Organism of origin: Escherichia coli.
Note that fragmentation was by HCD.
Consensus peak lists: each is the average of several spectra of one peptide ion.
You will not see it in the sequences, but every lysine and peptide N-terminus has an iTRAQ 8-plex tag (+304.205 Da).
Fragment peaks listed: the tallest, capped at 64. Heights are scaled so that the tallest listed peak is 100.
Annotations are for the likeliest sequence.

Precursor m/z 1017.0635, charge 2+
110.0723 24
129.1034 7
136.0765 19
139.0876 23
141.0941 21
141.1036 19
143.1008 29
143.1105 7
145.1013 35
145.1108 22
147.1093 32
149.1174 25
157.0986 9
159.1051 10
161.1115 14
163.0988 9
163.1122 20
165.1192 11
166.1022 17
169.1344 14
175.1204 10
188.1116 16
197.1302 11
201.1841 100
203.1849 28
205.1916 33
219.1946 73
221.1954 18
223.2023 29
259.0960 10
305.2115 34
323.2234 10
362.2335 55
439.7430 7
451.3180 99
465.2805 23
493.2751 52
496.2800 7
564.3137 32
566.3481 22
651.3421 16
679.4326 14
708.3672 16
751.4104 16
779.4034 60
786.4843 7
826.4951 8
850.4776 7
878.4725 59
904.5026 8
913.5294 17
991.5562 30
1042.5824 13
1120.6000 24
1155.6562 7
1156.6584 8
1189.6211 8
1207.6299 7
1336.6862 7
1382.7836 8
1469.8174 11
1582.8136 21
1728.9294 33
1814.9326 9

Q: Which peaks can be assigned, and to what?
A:
ion	m/z
y1	451.3180
y2	566.3481
y3	679.4326
y4	826.4951
y5	913.5294
y6	1042.5824
y7	1155.6562
y10	1382.7836
y11	1469.8174
b1	362.2335
b2	493.2751
b3	564.3137
b4	651.3421
b5	708.3672
b6	779.4034
b7	878.4725
b8	991.5562
b9	1120.6000
b10	1207.6299
b13	1582.8136
b10-H2O	1189.6211
b11-H2O	1336.6862
a2	465.2805
a6	751.4104
a7	850.4776
intact tag	305.2115
y7 iso1	1156.6584

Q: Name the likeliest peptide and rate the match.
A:
- GMASGAVIESFLDK: very strong

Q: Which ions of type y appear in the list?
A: y1, y2, y3, y4, y5, y6, y7, y10 and y11.

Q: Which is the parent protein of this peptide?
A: Translation initiation factor IF-2 (infB, P0A705), residues 563 to 576.

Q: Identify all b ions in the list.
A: b1, b2, b3, b4, b5, b6, b7, b8, b9, b10 and b13.